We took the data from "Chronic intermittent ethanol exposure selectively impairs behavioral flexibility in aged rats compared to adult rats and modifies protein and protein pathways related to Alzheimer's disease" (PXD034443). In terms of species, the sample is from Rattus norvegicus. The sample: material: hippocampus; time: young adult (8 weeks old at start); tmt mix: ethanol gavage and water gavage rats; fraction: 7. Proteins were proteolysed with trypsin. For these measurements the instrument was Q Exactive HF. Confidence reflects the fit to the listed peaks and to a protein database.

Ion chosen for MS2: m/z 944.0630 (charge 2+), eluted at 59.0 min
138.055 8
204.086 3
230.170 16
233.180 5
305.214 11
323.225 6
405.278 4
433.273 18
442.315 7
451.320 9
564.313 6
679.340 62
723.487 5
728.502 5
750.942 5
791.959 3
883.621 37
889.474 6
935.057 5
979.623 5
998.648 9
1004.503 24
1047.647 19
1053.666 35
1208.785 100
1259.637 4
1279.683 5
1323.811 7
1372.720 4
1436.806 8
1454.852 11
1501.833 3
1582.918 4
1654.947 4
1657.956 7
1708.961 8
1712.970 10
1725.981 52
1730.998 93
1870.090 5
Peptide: (+304.21)-QMDPLDK(+304.21)K(+304.21)
Probability: 99%
Other candidates: none found
PTMs: a TMTpro tag on the N-terminus, a TMTpro tag on K7 and a TMTpro tag on K8; Elemental formula: C65[13C]21H146N14[15N]6O23S; Precursor error: -0.1 ppm; Bonds covered: 6 of 7; Protein's organism: Rattus norvegicus; Neutral mass: 1886.111 Da
Ions assigned: 451.320 y1; 883.621 y2; 998.648 y3; 1208.785 y5; 1323.811 y6; 1454.852 y7; 433.273 b1; 564.313 b2; 679.340 b3; 889.474 b5; 1004.503 b6; 1436.806 b7; 405.278 a1; 935.057 precursor-H2O^2; 305.214 cleaved tag